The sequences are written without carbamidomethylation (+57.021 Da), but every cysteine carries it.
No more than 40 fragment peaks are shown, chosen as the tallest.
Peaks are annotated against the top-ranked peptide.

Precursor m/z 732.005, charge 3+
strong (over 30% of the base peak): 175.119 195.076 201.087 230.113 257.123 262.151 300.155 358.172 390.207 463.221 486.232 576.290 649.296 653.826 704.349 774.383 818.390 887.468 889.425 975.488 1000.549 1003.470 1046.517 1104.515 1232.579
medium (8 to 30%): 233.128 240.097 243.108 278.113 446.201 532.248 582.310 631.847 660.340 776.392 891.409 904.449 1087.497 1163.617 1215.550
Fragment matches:
175.119 y1
262.151 y2
390.207 y3
576.290 y4
704.349 y5
818.390 y6
889.425 y7
1003.470 y8
1104.515 y9
1232.579 y10
230.113 b2
358.172 b3
486.232 b4
649.296 b5
1087.497 y9-17
1215.550 y10-17
243.108 internal NQ
257.123 internal QQ
278.113 internal YN
Peptide: TQQQYNQAQTNANQWQSR
Assignment confidence: 0.99
Modified residues: none; Formula: C90H136N32O33; Calculated mass: 2192.9948 Da; Intensity explained: 58%; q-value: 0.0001; Stretches of unproven order: T1-Q2, N6-A8

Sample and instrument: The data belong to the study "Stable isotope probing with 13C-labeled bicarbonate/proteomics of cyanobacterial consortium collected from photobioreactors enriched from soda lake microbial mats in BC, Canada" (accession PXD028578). Conditions of this sample: organism: cyanobacterial consortium (Candidatus Phormidium alkaliphilum with heterotrophic bacteria); material: cell pellet; treatment: 13C-bicarbonate (2% 13C); setting: stirred photobioreactor, 16:8 h light:dark. The digesting enzyme was trypsin. Acquired on Q Exactive with HCD.